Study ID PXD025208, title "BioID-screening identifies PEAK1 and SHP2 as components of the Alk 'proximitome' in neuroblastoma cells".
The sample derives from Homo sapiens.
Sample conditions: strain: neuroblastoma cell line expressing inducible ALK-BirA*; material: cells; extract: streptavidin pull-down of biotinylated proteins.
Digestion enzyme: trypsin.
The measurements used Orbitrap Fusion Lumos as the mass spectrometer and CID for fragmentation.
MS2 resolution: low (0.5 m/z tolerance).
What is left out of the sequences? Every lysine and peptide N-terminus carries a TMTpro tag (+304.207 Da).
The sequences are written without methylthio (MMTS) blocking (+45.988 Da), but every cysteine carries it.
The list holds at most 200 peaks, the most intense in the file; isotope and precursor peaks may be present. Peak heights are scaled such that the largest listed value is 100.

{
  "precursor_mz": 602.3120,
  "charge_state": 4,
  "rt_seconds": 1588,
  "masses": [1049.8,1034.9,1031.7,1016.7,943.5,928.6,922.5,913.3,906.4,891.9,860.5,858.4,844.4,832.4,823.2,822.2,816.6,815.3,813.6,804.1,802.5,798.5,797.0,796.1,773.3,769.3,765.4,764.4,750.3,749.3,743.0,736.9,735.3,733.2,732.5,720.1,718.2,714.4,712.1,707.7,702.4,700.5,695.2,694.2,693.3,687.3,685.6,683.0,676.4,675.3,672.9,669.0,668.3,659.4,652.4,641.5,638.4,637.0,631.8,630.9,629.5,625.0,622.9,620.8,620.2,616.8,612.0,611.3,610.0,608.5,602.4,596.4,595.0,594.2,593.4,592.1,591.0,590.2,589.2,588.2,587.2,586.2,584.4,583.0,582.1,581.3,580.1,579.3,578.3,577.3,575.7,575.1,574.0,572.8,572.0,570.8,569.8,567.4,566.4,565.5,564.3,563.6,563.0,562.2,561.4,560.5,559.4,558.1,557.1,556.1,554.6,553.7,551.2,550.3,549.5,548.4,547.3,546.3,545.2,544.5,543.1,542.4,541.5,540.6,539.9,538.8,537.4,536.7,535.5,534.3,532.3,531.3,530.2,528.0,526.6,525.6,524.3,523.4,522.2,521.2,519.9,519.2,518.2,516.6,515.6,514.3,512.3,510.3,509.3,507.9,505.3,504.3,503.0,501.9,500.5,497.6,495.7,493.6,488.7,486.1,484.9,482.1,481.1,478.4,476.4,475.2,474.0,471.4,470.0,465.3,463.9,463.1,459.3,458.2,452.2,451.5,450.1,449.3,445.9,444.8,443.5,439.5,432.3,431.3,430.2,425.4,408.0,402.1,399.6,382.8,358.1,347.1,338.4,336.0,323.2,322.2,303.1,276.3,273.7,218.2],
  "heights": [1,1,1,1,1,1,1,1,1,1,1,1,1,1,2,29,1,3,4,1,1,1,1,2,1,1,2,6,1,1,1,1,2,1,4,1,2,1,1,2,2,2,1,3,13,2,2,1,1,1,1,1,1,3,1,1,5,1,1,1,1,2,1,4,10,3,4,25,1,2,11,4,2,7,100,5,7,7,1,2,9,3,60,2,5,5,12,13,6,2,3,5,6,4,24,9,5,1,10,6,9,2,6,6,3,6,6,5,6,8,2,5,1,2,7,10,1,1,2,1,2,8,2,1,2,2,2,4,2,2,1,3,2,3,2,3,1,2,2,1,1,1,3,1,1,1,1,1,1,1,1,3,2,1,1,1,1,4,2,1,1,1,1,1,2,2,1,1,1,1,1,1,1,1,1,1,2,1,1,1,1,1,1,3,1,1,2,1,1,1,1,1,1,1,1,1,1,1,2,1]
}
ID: TSAEAPSHHLQQQQQQQR
Conf.: 0.98
Modifications: only the fixed ones | Molecular formula: C93[13C]7H161N33[15N]2O34 | Theoretical neutral mass: 2405.2121 Da | Mass error: +2.8 ppm | Cleavages seen: 7 of 17 | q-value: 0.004 | From protein: TBC1 domain family member 5 (TBC1D5, Q92609) | Organism: Homo sapiens | Measured neutral mass: 2405.219 Da
Annotated peaks:
431.3	y_3
559.4	y_4
687.3	y_5
815.3	y_6
822.2	y_13(2+)
548.4	y_13(3+)
572.0	y_14(3+)
564.3	b_3
693.3	b_4
432.3	y_3 isotope
694.2	b_4 isotope